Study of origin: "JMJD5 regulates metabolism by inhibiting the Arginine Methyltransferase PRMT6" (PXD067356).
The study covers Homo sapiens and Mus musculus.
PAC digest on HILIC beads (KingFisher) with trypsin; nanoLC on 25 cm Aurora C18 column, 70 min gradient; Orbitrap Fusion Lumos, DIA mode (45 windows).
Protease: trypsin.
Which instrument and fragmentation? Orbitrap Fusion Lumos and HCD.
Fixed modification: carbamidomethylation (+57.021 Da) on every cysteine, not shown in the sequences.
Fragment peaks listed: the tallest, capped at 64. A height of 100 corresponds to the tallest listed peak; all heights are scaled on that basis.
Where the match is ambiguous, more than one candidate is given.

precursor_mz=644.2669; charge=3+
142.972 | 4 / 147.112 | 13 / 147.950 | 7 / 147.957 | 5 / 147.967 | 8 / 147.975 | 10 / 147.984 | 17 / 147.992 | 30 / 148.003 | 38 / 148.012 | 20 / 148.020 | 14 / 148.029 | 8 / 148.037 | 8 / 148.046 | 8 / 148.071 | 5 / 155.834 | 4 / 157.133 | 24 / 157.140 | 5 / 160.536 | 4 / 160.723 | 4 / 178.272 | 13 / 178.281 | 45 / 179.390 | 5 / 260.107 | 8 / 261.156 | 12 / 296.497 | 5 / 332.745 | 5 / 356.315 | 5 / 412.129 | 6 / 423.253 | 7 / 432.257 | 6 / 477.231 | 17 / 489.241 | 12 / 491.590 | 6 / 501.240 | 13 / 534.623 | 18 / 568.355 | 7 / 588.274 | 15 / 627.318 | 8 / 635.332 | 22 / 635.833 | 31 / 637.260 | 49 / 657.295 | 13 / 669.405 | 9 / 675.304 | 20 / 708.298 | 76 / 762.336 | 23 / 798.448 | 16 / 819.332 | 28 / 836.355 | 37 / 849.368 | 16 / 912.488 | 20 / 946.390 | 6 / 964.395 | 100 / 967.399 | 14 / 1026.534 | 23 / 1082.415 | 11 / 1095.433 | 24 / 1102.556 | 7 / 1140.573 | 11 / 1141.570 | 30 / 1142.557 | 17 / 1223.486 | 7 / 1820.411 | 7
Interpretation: RQTDSSSSDMQACSQDK - secure
Modifications: only the fixed ones; Calculated mass: 1929.7793 Da; Error: -0.2 ppm; Bonds covered: 11 of 16; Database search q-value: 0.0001; Protein: Centrosome-associated protein 350 (CEP350, Q5VT06); Taxon: Homo sapiens; Precursor neutral mass: 1929.779 Da
Annotated peaks: 147.112 [y1]; 260.107 [MQ internal]; 477.231 [y4]; 501.240 [b4]; 588.274 [b5]; 637.260 [y5]; 657.295 [b6-H2O]; 675.304 [b6]; 708.298 [y6]; 762.336 [b7]; 819.332 [y7-NH3]; 836.355 [y7]; 849.368 [b8]; 946.390 [b9-H2O]; 964.395 [b9]; 967.399 [y8]; 1082.415 [y9]; 1095.433 [b10]; 1223.486 [b11]